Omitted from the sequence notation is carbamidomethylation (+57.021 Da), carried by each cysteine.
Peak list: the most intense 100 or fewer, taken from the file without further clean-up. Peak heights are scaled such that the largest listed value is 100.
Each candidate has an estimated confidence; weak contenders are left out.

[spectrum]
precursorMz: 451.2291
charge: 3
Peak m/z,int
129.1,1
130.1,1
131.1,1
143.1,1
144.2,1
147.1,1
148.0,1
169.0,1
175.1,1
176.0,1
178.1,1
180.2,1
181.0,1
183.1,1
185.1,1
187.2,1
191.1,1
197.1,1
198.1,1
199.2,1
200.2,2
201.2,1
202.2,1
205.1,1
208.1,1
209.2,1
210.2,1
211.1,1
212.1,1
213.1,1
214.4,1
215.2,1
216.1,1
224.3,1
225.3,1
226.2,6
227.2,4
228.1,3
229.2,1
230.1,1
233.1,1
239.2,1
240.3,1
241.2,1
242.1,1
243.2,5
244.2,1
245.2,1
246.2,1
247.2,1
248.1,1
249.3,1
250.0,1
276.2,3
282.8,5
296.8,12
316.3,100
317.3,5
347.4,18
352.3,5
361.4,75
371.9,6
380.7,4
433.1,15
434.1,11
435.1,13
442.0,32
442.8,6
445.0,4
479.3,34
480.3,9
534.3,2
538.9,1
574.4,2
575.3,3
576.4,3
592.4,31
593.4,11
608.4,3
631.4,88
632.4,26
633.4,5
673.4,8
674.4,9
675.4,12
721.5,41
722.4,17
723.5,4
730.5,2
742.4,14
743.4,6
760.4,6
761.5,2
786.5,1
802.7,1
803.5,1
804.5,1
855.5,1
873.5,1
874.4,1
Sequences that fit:
1. DHLIIEPEEEK, 99%
Modifications: none
Theoretical neutral mass: 1350.6667 Da
Error: -0.9 ppm
Intensity explained: 70%
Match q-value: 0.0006
Protein match: Actin-like protein ARP9 (ARP9, Q05123)
Ion assignments:
  276.2 y2
  296.8 b5 2+
  316.3 y5 2+
  352.3 b6-H2O 2+
  361.4 b6 2+
  371.9 y6-H2O 2+
  380.7 y6 2+
  479.3 b4
  480.3 b4 isotope
  592.4 b5
  593.4 b5 isotope
  631.4 y5
  632.4 y5 isotope
  721.5 b6
  722.4 b6 isotope
  742.4 y6-H2O
  743.4 y6-H2O isotope
  760.4 y6
  761.5 y6 isotope

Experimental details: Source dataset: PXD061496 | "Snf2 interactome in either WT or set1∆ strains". Organism of origin: Saccharomyces cerevisiae. Recorded for this sample: material: Snf2-GFP affinity purification; extract: GFP nanobody pull-down, in-gel trypsin digest. Enzyme used for proteolysis: trypsin. The data come from Orbitrap Fusion. Fragment tolerance: 0.5 m/z.